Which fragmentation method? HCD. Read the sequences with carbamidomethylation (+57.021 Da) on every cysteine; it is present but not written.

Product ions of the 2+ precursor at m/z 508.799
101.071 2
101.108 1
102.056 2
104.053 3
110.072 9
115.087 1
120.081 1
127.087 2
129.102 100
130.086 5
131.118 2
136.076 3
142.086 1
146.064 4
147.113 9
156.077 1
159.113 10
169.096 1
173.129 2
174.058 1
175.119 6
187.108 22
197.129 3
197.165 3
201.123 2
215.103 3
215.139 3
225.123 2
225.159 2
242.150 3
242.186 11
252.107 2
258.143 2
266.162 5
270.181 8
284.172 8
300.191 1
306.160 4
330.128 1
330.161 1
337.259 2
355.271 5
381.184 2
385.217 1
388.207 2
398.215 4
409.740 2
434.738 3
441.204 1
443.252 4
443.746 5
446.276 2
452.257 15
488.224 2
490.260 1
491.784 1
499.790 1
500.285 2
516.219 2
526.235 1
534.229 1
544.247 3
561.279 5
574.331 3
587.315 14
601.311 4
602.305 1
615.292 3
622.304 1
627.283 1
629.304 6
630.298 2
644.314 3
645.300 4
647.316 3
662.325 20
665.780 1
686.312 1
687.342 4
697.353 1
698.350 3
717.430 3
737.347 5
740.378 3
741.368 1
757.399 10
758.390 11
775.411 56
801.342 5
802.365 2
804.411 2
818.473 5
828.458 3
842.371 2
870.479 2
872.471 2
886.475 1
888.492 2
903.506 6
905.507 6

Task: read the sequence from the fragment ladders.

At charge 2+, a precursor m/z of 508.799 gives a neutral mass of 1015.583 Da.

y series read C-terminus first; origin at water plus a proton (19.018):
y1 147.113: +128.095 = K
y2 284.172: +137.059 = H
y3 398.215: +114.043 = N
y4 561.279: +163.064 = Y
y5 662.325: +101.046 = T
y6 775.411: +113.086 = L/I
y7 903.506: +128.095 = K
Gap between the last y ion and the whole peptide (MH+): 113.08 = L/I

Take a proton (1.007) as the start and read the b series from the N-terminus:
b2 242.186: +241.179 = tentatively K + L/I, order unknown
b3 355.271: +113.085 = L/I
b? 870.479: +515.208 = a stretch that the mass alone does not identify
Last b -> MH+ - H2O (whole peptide): 128.10 = K

It matches IKLTYNHK, which is 1015.581 Da by calculation. The masses do not tell L from I, so that choice is not read from the ladders.

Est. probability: 99%
Ion assignments: 147.11 is y1 | 284.17 is y2 | 398.22 is y3 | 561.28 is y4 | 662.33 is y5 | 775.41 is y6 | 388.21 is y6^2 | 903.51 is y7 | 452.26 is y7^2 | 242.19 is b2 | 355.27 is b3 | 870.48 is b7 | 129.10 is y1-18 | 130.09 is y1-17 | 266.16 is y2-18 | 381.18 is y3-17 | 544.25 is y4-17 | 644.31 is y5-18 | 645.30 is y5-17 | 757.40 is y6-18 | 758.39 is y6-17 | 886.48 is y7-17 | 443.25 is y7-18^2 | 443.75 is y7-17^2 | 225.16 is b2-17 | 337.26 is b3-18 | 499.79 is prec-18^2 | 500.29 is prec-17^2 | 197.13 is int. LT-18 | 215.14 is int. LT | 252.11 is int. NH | 516.22 is int. TYNH | 101.11 is immonium K | 110.07 is immonium H | 136.08 is immonium Y